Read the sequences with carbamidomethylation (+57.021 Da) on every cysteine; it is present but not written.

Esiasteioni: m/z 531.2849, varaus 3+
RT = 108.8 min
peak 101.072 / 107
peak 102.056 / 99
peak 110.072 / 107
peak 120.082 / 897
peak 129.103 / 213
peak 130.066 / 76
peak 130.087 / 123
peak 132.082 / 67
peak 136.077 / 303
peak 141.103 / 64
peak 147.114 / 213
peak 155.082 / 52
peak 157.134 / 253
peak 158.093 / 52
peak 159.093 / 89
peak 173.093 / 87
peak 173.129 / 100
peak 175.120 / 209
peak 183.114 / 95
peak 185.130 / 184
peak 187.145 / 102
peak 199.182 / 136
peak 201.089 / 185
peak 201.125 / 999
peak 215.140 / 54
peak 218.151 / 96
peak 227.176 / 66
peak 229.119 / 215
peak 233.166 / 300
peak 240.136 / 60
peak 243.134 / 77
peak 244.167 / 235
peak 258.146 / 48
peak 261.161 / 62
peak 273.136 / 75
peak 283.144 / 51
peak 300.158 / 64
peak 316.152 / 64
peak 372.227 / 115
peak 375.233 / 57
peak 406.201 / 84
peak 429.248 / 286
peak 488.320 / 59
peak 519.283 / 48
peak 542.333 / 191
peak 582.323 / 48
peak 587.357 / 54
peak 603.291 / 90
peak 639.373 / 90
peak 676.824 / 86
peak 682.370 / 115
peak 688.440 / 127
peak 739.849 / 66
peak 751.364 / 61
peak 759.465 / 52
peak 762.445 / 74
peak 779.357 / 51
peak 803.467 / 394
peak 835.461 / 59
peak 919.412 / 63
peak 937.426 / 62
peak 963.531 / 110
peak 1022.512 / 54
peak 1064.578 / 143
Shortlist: unknown

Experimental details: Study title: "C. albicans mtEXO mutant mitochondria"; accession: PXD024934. The origin of the sample is Candida albicans. Sample details: material: isolated mitochondria; extract: FASP trypsin digest. The protease here was trypsin. Setup: LTQ Orbitrap Elite, HCD.